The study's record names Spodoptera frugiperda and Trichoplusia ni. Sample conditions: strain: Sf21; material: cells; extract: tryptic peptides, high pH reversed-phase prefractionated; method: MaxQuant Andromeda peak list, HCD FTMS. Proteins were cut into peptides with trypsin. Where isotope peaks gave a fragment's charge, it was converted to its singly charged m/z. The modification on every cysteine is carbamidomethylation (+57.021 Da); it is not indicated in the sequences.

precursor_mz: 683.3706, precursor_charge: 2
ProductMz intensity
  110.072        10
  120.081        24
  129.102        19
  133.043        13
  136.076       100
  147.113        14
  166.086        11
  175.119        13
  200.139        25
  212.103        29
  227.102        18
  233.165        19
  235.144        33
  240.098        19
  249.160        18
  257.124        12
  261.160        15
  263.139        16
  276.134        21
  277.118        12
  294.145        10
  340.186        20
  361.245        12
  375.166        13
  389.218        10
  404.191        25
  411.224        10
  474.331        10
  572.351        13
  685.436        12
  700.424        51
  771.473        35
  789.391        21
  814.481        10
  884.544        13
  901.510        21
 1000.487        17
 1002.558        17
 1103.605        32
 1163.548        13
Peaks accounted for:
| m/z | ion |
|---|---|
| 175.119 | y1+ |
| 572.351 | y5+ |
| 685.436 | y6+ |
| 814.481 | y7+ |
| 901.510 | y8+ |
| 1002.558 | y9+ |
| 1103.605 | y10+ |
| 263.139 | b2+ |
| 235.144 | a2+ |
| 136.076 | Y immonium |
Candidate peptides:
1. VYTTSEIVQGLR (0.99)
PTMs: none
Elemental formula: C60H100N16O20
Monoisotopic mass: 1364.7300 Da
Error: -2.4 ppm
Explained intensity: 33%
Cleavages seen: 7 of 11
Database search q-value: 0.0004
Protein match: Importin subunit alpha (LOC118280503, A0A2H1VR97)
Location: 63-74
Taxon: Spodoptera frugiperda
Order not fixed by the main ion series: V1-Y2, V8-L11